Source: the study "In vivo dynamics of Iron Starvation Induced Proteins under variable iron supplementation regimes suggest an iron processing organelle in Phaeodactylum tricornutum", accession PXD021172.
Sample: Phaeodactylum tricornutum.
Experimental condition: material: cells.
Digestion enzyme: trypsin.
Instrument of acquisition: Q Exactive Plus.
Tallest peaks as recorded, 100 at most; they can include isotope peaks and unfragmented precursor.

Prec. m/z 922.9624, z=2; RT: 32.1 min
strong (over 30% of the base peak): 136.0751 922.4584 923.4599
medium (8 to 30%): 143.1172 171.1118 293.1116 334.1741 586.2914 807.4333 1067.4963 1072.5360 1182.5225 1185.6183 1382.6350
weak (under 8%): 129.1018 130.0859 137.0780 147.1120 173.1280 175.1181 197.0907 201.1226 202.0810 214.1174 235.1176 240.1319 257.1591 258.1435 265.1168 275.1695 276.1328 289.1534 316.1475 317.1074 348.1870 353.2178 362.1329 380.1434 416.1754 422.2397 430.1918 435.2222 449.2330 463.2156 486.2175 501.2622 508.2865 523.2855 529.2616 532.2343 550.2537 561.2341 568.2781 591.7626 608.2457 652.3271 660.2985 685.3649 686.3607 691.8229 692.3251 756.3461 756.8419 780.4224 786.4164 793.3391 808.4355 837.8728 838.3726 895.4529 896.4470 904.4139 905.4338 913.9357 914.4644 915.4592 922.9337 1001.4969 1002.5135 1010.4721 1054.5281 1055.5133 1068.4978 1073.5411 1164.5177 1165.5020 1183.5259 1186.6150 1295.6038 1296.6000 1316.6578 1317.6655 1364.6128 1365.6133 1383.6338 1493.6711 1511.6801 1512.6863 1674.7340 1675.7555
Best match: VNSDLMLASQTVHTSNK
Reliability: secure, 99%
Modifications: none | Elemental formula: C76H129N23O28S | Calculated monoisotopic mass: 1843.9098 Da | Mass error: +0.2 ppm | Explained intensity: 19% | Backbone bonds with an ion: 12 of 16 | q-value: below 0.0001 | Source protein: Uncharacterized protein (PHATRDRAFT_50236, B7GDE6) | Location: 184-200 | Protein's organism: Phaeodactylum tricornutum
What each peak is: y1-H2O (129.10) | y1-NH3 (130.09) | y1 (147.11) | b2-NH3 (197.09) | b2 (214.12) | internal SDL (316.15) | internal NSD (317.11) | y3 (348.19) | b4 (416.18) | internal NSDL (430.19) | y4 (449.23) | a5 (501.26) | b5 (529.26) | y5-H2O (568.28) | y5 (586.29) | b6 (660.30) | y6 (685.36) | y8 (914.46) | y9 (1001.50) | y10-H2O (1054.53) | y10-NH3 (1055.51) | y10 (1072.54) | y10 iso1 (1073.54) | y11 (1185.62) | y11 iso1 (1186.62) | y12 (1316.66) | y12 iso1 (1317.67)
Another precursor seems to contribute: AVYESLDGDDKETFQK [z=2] - b2 (171.11) | y2 (275.17) | b3 (334.17) | y3 (422.24) | b4 (463.22) | y4 (523.29) | y5 (652.33) | y6 (780.42) | y7 (895.45) | y8 (1010.47) | y9 (1067.50) | y10 (1182.52) | y11 (1295.60) | y12 (1382.64) | y13 (1511.68) | y14 (1674.73)